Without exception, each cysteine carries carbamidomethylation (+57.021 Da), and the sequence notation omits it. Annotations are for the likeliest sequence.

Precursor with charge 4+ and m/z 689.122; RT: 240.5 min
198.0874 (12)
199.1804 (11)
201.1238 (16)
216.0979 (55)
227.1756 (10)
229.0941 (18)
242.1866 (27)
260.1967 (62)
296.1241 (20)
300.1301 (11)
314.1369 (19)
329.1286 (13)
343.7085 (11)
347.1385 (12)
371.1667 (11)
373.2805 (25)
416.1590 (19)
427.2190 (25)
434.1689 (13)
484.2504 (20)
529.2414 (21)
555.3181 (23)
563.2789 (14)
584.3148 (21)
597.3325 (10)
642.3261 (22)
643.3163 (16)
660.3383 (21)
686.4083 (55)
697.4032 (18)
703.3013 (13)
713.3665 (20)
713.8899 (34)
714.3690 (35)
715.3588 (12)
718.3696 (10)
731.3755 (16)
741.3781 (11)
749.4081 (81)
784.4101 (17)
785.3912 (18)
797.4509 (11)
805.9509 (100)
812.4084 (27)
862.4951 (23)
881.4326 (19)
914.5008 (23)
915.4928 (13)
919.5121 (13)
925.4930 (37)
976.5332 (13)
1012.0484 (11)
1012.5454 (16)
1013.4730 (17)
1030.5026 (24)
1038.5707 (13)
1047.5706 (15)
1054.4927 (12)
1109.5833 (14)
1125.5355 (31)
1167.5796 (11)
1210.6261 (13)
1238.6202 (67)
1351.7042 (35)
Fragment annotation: {"y15 2+": 805.95, "y14 2+": 749.41, "y2": 260.20, "b2": 216.10, "y6": 686.41, "y13 2+": 713.89, "y2-H2O": 242.19, "y3": 373.28, "internal-PSEL": 427.22, "b10": 1030.50, "y8": 914.50, "y16 2+": 862.50, "b6-H2O": 642.33, "b6": 660.34, "b5-H2O": 529.24, "internal-PSE-H2O": 296.12, "b7-H2O": 713.37, "internal-PSE": 314.14, "b4-H2O": 416.16, "b8-NH3": 785.39, "internal-NN": 229.09, "b10-NH3": 1013.47, "b7": 731.38, "y19 2+ isotope": 1012.55, "internal-SL": 201.12, "b6-NH3": 643.32, "y20 2+": 1047.57, "b3-H2O": 329.13, "y18 2+": 976.53, "b4": 434.17, "y17 2+": 919.51, "y20-H2O 2+": 1038.57, "b2-H2O": 198.09, "b3": 347.14, "internal-ANN": 300.13, "y6 2+": 343.71, "y19 2+": 1012.05, "internal-AANN": 371.17, "internal-LL-CO": 199.18, "internal-LL": 227.18}
Sequence: NTMSLLAANNLLAGLRGEPMPSELKL
Estimated confidence: 99%
Modified residues: none | Molecular formula: C119H205N33O37S2 | Theoretical neutral mass: 2752.4616 Da | Intensity explained: 66% | Species: Homo sapiens | Neutral mass: 2752.459 Da | Residues whose order the peaks leave open: N1-T2, G14-E18, P19-M20, P21-E23, K25-L26

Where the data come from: The sample comes from Homo sapiens. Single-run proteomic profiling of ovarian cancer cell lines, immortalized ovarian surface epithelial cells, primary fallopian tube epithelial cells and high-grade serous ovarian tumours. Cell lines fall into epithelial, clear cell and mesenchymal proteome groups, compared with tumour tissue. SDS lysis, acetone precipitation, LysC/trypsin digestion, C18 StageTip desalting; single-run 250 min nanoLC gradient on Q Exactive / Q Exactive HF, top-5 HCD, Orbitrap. Fragmentation = HCD.